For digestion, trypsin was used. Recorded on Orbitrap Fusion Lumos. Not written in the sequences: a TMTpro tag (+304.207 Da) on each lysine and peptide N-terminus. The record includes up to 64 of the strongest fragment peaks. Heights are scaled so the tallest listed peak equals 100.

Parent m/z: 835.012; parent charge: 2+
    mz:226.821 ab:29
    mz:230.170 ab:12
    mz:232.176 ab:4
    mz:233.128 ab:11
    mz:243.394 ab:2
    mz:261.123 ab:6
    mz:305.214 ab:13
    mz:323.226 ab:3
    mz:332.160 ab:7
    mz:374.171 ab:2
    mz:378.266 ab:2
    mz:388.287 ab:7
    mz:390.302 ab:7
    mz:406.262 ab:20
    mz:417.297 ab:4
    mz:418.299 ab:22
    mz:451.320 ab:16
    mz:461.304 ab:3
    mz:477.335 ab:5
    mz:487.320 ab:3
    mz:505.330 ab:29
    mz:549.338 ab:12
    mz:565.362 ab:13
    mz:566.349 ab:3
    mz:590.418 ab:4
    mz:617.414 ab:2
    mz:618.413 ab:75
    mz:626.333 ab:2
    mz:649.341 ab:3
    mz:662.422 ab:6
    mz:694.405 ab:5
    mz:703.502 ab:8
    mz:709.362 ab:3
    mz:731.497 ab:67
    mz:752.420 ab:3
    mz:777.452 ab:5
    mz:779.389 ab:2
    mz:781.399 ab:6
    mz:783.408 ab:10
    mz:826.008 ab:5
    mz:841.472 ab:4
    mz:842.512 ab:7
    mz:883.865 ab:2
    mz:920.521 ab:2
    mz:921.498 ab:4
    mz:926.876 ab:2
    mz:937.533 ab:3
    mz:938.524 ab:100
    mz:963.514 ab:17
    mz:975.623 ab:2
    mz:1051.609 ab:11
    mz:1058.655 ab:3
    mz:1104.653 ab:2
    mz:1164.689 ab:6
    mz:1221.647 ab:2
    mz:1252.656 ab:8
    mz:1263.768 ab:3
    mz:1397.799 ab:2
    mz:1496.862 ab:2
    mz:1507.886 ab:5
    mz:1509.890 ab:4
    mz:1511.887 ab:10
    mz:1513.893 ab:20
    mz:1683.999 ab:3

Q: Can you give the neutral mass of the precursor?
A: From (m/z − 1.00728) × 2 we get 1668.009 Da.

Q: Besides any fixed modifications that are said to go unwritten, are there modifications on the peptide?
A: No modification to report.

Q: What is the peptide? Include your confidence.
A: TVLIPFENK
ID confidence: 99%

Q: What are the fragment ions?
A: y1 (451.320); y2 (565.362); y3 (694.405); y4 (841.472); y5 (938.524); y6 (1051.609); y7 (1164.689); y8 (1263.768); b1 (406.262); b2 (505.330); b3 (618.413); b4 (731.497); b6 (975.623); b7 (1104.653); y5-H2O (920.521); y5-NH3 (921.498); b2-H2O (487.320); a1 (378.266); a2 (477.335); a3 (590.418); a4 (703.502); precursor-H2O^2+ (826.008); int PFE (374.171); cleaved tag (305.214)

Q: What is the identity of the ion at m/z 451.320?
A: The peak at m/z 451.320 belongs to y1, i.e. the last residue (K), charge 1+.

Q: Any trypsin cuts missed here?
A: No.